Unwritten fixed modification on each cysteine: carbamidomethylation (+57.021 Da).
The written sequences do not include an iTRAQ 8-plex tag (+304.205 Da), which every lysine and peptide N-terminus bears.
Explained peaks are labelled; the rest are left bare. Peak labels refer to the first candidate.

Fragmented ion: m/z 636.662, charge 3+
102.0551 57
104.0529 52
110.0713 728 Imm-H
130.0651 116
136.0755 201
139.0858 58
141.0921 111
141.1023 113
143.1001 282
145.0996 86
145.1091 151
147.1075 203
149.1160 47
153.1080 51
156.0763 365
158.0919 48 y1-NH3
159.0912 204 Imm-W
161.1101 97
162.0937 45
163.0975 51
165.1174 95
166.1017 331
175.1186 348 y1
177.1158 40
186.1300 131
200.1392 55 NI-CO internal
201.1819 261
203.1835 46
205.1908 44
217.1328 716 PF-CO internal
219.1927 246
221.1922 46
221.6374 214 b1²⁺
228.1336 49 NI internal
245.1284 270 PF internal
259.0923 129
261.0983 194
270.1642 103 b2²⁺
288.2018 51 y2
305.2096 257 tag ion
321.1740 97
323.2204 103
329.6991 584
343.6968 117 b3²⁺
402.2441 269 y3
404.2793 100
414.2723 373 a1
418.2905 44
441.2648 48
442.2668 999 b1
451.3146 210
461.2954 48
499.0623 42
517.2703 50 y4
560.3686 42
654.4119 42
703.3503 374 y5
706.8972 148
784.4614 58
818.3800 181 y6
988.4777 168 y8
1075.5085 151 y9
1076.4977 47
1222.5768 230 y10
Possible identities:
  HPFFSGIDWDNIR | confident
Modifications: only the fixed ones
Elemental formula: C82[13C]7H126N23[15N]O23
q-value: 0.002
Precursor neutral mass: 1906.964 Da
Order taken from the database: G6-I7

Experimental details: The sample was digested using trypsin. Note that the instrument was Q Exactive.